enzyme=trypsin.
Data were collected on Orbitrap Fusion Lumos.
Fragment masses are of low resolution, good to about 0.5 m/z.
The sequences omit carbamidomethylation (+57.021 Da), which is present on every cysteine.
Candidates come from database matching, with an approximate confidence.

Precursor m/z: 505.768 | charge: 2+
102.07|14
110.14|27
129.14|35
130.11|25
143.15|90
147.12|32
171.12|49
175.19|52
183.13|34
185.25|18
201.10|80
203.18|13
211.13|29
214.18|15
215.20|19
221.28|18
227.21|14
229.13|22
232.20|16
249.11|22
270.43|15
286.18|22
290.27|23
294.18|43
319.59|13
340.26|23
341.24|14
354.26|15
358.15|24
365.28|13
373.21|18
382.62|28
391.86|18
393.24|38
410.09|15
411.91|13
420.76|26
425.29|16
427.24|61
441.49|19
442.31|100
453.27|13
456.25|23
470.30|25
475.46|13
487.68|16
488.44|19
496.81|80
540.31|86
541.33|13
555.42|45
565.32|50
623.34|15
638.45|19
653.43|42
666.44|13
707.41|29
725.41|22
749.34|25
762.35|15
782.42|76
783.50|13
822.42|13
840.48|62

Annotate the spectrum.
175.19 is y1 +R | 290.27 is y2 +D | 427.24 is y3 +H | 540.31 is y4 +L | 653.43 is y5 +I | 782.42 is y6 +E | 391.86 is y6++ | 441.49 is y7++ +V | 229.13 is b2 +EV | 358.15 is b3 +E | 211.13 is b2-H2O | 340.26 is b3-H2O | 453.27 is b4-H2O | 102.07 is a1 | 201.10 is a2 | 496.81 is p-H2O++ | 110.14 is H immonium | 541.33 is y4 M+1 | 783.50 is y6 M+1

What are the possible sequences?
EVEILHDR (prob. 99%)

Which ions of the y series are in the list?
y1, y2, y3, y4, y5, y6 and y7.

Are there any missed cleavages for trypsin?
Count: 0.